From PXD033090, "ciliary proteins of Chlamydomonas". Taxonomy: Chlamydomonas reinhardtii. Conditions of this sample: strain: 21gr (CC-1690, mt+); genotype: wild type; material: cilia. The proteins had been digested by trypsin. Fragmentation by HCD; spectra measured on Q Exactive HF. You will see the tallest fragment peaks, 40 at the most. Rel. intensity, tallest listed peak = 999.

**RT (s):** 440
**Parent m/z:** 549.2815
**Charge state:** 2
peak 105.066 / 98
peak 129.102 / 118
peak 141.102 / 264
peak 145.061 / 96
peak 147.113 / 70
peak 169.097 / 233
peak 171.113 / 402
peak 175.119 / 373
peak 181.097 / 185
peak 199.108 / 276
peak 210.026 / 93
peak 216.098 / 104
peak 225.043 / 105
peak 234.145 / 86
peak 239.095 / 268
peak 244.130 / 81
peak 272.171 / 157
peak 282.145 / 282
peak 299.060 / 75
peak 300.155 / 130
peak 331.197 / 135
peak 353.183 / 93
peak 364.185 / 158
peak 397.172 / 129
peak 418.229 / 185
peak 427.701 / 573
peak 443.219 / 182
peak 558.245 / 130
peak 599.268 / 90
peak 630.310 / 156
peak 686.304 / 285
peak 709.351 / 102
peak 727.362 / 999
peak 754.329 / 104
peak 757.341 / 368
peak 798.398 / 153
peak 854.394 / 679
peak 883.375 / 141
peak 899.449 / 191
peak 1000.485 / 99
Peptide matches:
1. PTTAPPDSPSK [highly likely]
Elemental formula: C47H76N12O18
Cleavages seen: 9 of 10
From protein: Uncharacterized protein (CHLRE_12g511300v5, A0A2K3D2J5)
Residues: 73-83
Protein's organism: Chlamydomonas reinhardtii
Observed mass: 1096.548 Da
Order not shown by the fragments: P6-D7
Explained peaks:
147.113 → y1
234.145 → y2
331.197 → y3
418.229 → y4
630.310 → y6
727.362 → y7
364.185 → y7(2+)
798.398 → y8
899.449 → y9
1000.485 → y10
199.108 → b2
300.155 → b3
129.102 → y1-H2O
709.351 → y7-H2O
181.097 → b2-H2O
282.145 → b3-H2O
353.183 → b4-H2O
171.113 → a2
141.102 → internal AP-CO
169.097 → internal AP
397.172 → internal PPDS